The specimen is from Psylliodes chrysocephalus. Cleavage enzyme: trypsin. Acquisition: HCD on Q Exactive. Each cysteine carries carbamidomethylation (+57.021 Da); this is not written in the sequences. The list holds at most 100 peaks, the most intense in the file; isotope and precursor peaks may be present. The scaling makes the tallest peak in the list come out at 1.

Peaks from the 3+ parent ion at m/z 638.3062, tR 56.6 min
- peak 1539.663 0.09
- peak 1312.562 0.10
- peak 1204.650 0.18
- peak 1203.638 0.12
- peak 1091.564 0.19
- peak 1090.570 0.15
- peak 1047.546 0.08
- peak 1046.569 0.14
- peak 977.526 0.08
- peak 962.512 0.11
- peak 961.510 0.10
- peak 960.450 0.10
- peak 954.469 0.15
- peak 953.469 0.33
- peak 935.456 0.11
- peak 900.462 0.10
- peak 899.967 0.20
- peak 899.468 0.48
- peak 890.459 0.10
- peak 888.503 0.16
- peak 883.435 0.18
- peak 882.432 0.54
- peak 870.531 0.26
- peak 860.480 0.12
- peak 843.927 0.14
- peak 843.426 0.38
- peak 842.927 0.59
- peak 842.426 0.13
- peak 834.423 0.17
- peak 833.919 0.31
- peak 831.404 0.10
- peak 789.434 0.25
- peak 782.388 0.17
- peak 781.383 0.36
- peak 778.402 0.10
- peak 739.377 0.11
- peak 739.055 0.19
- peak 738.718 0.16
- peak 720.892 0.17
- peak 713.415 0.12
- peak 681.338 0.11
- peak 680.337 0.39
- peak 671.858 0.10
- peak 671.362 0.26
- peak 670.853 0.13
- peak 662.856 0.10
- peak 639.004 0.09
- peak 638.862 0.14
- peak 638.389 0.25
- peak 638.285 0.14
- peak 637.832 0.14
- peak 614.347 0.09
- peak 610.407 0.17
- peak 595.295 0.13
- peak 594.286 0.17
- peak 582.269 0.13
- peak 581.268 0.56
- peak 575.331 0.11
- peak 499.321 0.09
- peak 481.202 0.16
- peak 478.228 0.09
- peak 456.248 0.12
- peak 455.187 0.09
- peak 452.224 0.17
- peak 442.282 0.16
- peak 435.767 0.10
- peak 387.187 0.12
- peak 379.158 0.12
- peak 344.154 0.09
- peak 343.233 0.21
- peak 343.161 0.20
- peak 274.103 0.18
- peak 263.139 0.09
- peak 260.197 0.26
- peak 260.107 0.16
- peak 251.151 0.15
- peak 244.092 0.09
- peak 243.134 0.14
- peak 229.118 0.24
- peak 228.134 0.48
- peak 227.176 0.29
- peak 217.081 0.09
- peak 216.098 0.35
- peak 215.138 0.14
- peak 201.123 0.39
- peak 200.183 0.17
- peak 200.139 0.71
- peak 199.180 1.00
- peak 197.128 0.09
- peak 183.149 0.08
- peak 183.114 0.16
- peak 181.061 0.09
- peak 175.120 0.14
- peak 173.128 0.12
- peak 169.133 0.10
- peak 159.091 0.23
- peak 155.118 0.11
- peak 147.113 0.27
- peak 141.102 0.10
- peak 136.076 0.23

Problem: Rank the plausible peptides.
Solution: NLDLFNNEATTVENYR (very high)

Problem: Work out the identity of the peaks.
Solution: y(1) (175.120), y(3) (452.224), y(4) (581.268), y(5) (680.337), y(6) (781.383), y(7) (882.432), y(8) (953.469), b(2) (228.134), b(3) (343.161), b(4) (456.248), b(7) (831.404), b(8) (960.450), y(8)-H2O (935.456), a(2) (200.139), immonium Y (136.076), y(4) M+1 (582.269), y(5) M+1 (681.338), y(6) M+1 (782.388), y(7) M+1 (883.435), y(8) M+1 (954.469)

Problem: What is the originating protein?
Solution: Acidic leucine-rich nuclear phosphoprotein 32 family member A (PSYICH_LOCUS9993, A0A9P0CW94), residues 112 to 127.